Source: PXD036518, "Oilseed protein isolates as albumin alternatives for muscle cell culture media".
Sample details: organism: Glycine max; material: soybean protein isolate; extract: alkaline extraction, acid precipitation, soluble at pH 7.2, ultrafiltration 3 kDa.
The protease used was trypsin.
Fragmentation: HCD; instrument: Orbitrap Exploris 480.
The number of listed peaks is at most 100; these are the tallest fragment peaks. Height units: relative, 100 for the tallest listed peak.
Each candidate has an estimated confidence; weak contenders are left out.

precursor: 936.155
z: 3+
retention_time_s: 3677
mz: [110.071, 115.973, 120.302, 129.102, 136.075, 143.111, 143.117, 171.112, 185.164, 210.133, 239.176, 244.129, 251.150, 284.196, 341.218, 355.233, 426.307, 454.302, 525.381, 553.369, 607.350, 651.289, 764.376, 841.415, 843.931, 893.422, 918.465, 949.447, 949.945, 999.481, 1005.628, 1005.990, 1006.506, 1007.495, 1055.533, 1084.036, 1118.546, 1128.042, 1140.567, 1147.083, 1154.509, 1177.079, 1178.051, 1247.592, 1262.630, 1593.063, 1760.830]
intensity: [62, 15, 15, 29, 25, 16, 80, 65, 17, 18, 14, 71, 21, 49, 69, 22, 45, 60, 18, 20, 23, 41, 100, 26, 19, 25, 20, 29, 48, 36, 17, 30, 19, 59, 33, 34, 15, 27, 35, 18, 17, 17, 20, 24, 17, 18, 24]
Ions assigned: 244.129 y3, 607.350 y6, 1007.495 y10, 1084.036 y20++, 1177.079 y22++, 171.112 b2, 284.196 b3, 341.218 b4, 454.302 b5, 553.369 b6, 143.117 a2, 426.307 a5, 251.150 internal-IH, 651.289 internal-PGDMIH, 110.071 Imm-H
Proposed peptide: AVLGLVSESETEKITLEPGDMIHIPAG (0.90)
Modified residues: none | Formula: C123H204N30O42S | Monoisotopic mass: 2805.4470 Da | Explained intensity: 47% | Cleavages seen: 9 of 26 | Observed mass: 2805.443 Da